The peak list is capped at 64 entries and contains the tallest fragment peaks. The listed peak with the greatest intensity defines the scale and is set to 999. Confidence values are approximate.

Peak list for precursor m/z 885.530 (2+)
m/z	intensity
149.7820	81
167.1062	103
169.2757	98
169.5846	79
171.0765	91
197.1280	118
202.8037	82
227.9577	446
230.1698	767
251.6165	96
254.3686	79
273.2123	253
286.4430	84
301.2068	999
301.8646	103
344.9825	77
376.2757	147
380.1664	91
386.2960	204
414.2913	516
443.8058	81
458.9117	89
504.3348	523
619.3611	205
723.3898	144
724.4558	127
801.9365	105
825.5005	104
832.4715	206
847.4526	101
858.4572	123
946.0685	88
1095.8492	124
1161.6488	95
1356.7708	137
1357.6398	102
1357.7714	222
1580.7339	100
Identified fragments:
376.2757 → y1 +K(tmt)
504.3348 → y2 +Q
619.3611 → y3 +D
832.4715 → y5 +NV
1356.7708 → y10
301.2068 → b1 +(tmt)-A
414.2913 → b2 +L
724.4558 → b5 +PVN
825.5005 → b6 +T
273.2123 → a1
386.2960 → a2
197.1280 → internal-PV
230.1698 → intact tag
1357.7714 → y10 iso1
Potential peptides:
#1 (tmt)-ALPVNTINVDQK(tmt) - firm, 99%
Formula: C73[13C]8H138N18[15N]2O23; Theoretical neutral mass: 1769.0453 Da; Backbone bonds with an ion: 8 of 11; Organism: Drosophila melanogaster; Neutral mass: 1769.045 Da

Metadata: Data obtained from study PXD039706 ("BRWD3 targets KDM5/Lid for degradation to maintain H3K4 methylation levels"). The sample analysed here came from Drosophila melanogaster. Peptides were produced with trypsin as the protease. Fragment spectra were generated by HCD and measured on Orbitrap Fusion.